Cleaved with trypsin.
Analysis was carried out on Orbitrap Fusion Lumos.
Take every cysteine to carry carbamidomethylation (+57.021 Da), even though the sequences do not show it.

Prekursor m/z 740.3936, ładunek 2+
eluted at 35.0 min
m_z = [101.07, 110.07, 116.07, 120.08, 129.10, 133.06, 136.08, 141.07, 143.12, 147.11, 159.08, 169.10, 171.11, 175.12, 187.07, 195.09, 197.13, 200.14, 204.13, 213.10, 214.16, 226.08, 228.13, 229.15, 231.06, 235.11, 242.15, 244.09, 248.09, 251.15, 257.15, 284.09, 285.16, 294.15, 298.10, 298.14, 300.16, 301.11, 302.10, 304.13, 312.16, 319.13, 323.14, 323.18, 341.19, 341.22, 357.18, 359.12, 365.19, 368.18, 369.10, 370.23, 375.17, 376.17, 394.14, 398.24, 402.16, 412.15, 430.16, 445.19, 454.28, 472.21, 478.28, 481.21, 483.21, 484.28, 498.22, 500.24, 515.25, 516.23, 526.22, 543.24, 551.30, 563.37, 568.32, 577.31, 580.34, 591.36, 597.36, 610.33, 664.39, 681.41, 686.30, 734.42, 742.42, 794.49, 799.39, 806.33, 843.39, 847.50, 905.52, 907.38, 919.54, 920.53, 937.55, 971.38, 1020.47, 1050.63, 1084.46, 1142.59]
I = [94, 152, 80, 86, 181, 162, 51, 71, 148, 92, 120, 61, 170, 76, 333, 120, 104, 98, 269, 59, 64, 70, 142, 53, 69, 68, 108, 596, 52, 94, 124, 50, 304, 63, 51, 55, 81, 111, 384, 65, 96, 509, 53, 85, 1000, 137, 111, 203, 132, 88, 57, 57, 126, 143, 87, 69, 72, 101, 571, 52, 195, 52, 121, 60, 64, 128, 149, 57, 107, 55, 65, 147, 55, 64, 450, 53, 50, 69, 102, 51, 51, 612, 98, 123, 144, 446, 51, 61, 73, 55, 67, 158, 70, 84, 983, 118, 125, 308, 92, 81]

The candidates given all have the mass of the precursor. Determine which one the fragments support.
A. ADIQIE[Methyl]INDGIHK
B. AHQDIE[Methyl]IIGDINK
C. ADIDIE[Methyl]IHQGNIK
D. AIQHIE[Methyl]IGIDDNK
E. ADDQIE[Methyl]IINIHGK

Answer E: ADDQIE[Methyl]IINIHGK. Matches (b and y ions) = 4 for A, 1 for B, 3 for C, 1 for D and 15 for E.

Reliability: 90%
Annotation: 341.19 -> y3 | 937.55 -> y8 | 681.41 -> y6 | 244.09 -> internal DQ | 430.16 -> b4 | 568.32 -> y5 | 794.49 -> y7 | 302.10 -> b3 | 187.07 -> b2 | 1050.63 -> y9 | 204.13 -> y2 | 359.12 -> internal DDQ | 454.28 -> y4 | 129.10 -> y1-H2O | 110.07 -> imm H | 543.24 -> b5 | 228.13 -> internal IN | 341.22 -> internal IIN | 365.19 -> internal NIH | 484.28 -> internal E[Methyl]IIN | 257.15 -> internal IE[Methyl] | 478.28 -> internal INIH | 195.09 -> internal HG | 159.08 -> a2 | 357.18 -> internal DQI | 242.15 -> internal QI | 515.25 -> a5 | 412.15 -> b4-H2O | 200.14 -> internal IN-CO | 686.30 -> b6 | 251.15 -> internal IH | 101.07 -> imm Q | 147.11 -> y1 | 323.18 -> y3-H2O | 402.16 -> a4 | 919.54 -> y8-H2O | 231.06 -> internal DD | 526.22 -> b5-NH3 | 214.16 -> internal QI-CO | 370.23 -> internal IE[Methyl]I | 500.24 -> internal DQIE[Methyl] | 551.30 -> y5-NH3 | 229.15 -> internal IE[Methyl]-CO | 472.21 -> internal DDQI | 799.39 -> b7 | 664.39 -> y6-NH3 | 284.09 -> b3-H2O